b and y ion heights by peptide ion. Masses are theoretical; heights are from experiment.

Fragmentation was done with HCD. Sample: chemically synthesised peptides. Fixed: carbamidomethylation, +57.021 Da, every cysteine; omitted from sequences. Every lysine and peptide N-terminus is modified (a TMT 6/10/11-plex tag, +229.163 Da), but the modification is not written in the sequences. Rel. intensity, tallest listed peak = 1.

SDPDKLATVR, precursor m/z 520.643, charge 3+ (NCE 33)
175.119,0.16 <y1> / 317.202,0.02 <b1> / 432.229,0.58 <b2> / 458.811,0.28 <y6^2> / 501.287,0.10 <b5^2> / 557.829,0.06 <b6^2>
564.851,1.00 <y8^2> / 593.348,0.08 <b7^2> / 622.364,0.03 <y9^2> / 643.871,0.13 <b8^2> / 644.309,0.08 <b4> / 693.406,0.08 <b9^2>

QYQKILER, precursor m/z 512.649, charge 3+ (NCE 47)
175.119,1.00 <y1> / 304.162,0.09 <y2> / 358.229,0.54 <b1> / 417.246,0.13 <y3> / 444.297,0.02 <y5^2> / 503.808,0.58 <b4^2>
521.292,0.29 <b2> / 530.330,0.11 <y4> / 560.350,0.14 <b5^2> / 589.858,0.07 <y7^2> / 616.892,0.02 <b6^2> / 649.351,0.29 <b3>
1178.709,0.04 <y7>

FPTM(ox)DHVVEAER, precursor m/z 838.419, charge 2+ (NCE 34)
175.119,0.28 <y1> / 304.162,0.03 <y2> / 375.199,0.23 <y3> / 377.239,1.00 <b1> / 487.734,0.11 <b6^2> / 504.241,0.05 <y4>
537.268,0.07 <b7^2> / 575.339,0.04 <b3> / 586.802,0.03 <b8^2> / 601.777,0.02 <y10^2> / 603.310,0.09 <y5> / 650.304,0.10 <y11^2>
651.323,0.05 <b9^2> / 686.842,0.03 <b10^2> / 702.378,0.06 <y6> / 751.363,0.03 <b11^2> / 837.401,0.10 <b5> / 839.437,0.85 <y7>
954.464,0.07 <y8> / 974.460,0.02 <b6> / 1299.600,0.11 <y11> / 1501.719,0.02 <b11>

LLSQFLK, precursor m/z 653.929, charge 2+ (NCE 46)
343.254,1.00 <b1> / 376.276,0.61 <y1> / 456.338,0.41 <b2> / 489.360,0.28 <y2> / 543.370,0.30 <b3> / 636.428,0.21 <y3>
671.429,0.34 <b4> / 764.487,0.06 <y4> / 818.497,0.13 <b5> / 851.519,0.14 <y5> / 931.581,0.03 <b6> / 964.603,0.06 <y6>

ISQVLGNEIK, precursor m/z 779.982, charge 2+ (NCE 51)
343.254,0.94 <b1> / 376.276,0.46 <y1> / 430.286,0.97 <b2> / 489.360,0.15 <y2> / 558.345,1.00 <b3> / 618.402,0.03 <y3>
657.413,0.23 <b4> / 732.445,0.02 <y4> / 770.497,0.06 <b5> / 789.467,0.03 <y5> / 827.519,0.04 <b6> / 902.551,0.02 <y6>
941.562,0.03 <b7>

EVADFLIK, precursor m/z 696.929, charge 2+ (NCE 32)
359.213,0.56 <b1> / 376.276,0.74 <y1> / 458.281,0.39 <b2> / 489.360,0.30 <y2> / 529.318,0.25 <b3> / 602.444,0.22 <y3>
644.345,1.00 <b4> / 749.512,0.73 <y4> / 791.414,0.29 <b5> / 864.539,0.18 <y5> / 904.498,0.36 <b6> / 935.576,0.29 <y6>
1017.582,0.26 <b7> / 1034.645,0.19 <y7>

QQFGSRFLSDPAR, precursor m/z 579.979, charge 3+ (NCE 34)
120.081,0.11 <imm F> / 175.119,0.42 <y1> / 246.156,0.02 <y2> / 343.209,1.00 <y3> / 358.229,0.08 <b1> / 458.236,0.01 <y4>
467.259,0.07 <b6^2> / 486.287,0.10 <b2> / 540.793,0.02 <b7^2> / 545.268,0.04 <y5> / 597.335,0.02 <b8^2> / 633.356,0.06 <b3>
640.851,0.05 <b9^2> / 658.352,0.04 <y6> / 690.377,0.06 <b4> / 690.855,0.02 <y12^2> / 698.365,0.75 <b10^2> / 746.891,0.02 <b11^2>
777.409,0.03 <b5> / 782.409,0.02 <b12^2> / 805.420,0.04 <y7>